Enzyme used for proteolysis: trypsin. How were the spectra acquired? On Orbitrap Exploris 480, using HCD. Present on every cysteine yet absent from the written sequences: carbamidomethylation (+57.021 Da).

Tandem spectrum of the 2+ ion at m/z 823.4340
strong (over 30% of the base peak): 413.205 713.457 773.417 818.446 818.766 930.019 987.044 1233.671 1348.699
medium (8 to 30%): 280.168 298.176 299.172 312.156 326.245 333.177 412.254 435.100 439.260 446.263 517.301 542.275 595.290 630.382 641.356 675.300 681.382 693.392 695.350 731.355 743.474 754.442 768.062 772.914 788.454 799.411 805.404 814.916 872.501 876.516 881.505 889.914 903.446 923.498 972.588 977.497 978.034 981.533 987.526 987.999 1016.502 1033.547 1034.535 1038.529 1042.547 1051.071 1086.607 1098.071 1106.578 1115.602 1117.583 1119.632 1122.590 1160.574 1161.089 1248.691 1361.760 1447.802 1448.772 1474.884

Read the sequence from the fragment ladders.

The neutral mass is 1644.853 Da for the 2+ precursor at m/z 823.4340.

y series | from C-terminus | start H2O + H+ (19.018):
y? 333.177: +314.159 = a gap (could be K + W, in either order)
y? 446.263: +113.086 = L/I
y? 517.301: +71.038 = A
y? 630.382: +113.081 = L/I
y? 743.474: +113.092 = L/I
y? 872.501: +129.027 = E
y? 1086.607: +214.106 = a gap (could be D + V, in either order)
y? 1233.671: +147.064 = F
y? 1348.699: +115.028 = D
From: last y ion; to: whole peptide (MH+); difference: 297.16 = residues left unassigned

Here is the b series, read from the N-terminus and starting from a proton (1.007):
b? 298.176: +297.169 = residues left unassigned
b? 413.205: +115.029 = D
b? 675.300: +262.095 = a gap (could be D + F, or M + M, in either order)
b? 1016.502: +341.202 = residues left unassigned

The complement of y 1086.607 lies 115.04 from b 675.300: D
The complement of y 872.501 lies 99.07 from b 675.300: V

So far the sequence reads <297.169>DFDVELLAL<314.159>, with masses in place of the unread parts. Any L could be I.

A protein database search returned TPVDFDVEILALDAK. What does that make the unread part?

297.169 = TPV (calculated 297.169)
314.159 = DAK (calculated 314.159)
Total: 1644.861 Da calculated, 1644.853 Da from the precursor.

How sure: 0.99
Assignments: 280.17 is b3-H2O | 298.18 is b3 | 312.16 is internal PVD | 333.18 is y3 | 413.21 is b4 | 446.26 is y4 | 517.30 is y5 | 630.38 is y6 | 675.30 is b6 | 743.47 is y7 | 772.91 is y14++ | 773.42 is y14++ iso1 | 814.92 is parent-NH3++ | 872.50 is y8 | 1016.50 is b9 | 1086.61 is y10 | 1233.67 is y11 | 1348.70 is y12